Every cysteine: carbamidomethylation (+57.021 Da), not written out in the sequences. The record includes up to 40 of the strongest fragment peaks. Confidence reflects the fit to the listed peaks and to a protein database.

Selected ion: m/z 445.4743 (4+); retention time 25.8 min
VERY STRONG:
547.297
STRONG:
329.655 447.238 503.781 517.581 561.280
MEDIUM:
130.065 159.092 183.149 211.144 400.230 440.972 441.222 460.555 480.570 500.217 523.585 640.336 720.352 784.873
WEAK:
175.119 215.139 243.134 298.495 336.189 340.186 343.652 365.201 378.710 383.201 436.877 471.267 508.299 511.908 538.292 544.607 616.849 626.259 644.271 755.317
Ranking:
#1 PLECWSLHREAPQR | 99%
Modifications: only the fixed ones
Theoretical neutral mass: 1777.8682 Da
Matched intensity: 83%
Bonds covered: 11 of 13
Measured neutral mass: 1777.868 Da
Order not fixed by the main ion series: R9-E10, P12-Q13
Assignments: 547.30 [y9 2+], 447.24 [y7 2+], 503.78 [y8 2+], 561.28 [y13 3+], 720.35 [y11 2+], 640.34 [y10 2+], 523.59 [y12 3+], 183.15 [a2], 159.09 [imm. W], 441.22 [p-NH3 4+], 500.22 [b4], 480.57 [y11 3+], 400.23 [y3], 440.97 [p-H2O 4+], 784.87 [y12 2+], 211.14 [b2], 460.56 [b11 3+], 378.71 [y6 2+], 215.14 [int. LE-CO], 340.19 [b3], 365.20 [y9 3+], 538.29 [y9-H2O 2+], 243.13 [int. LE], 298.50 [y7 3+], 336.19 [y8 3+], 436.88 [b10 3+], 471.27 [y4], 175.12 [y1], 383.20 [y3-NH3], 755.32 [b6-H2O]

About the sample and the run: Experimental condition: run type: standard. Spectra were acquired by HCD fragmentation. These are synthetic peptides, not a digest.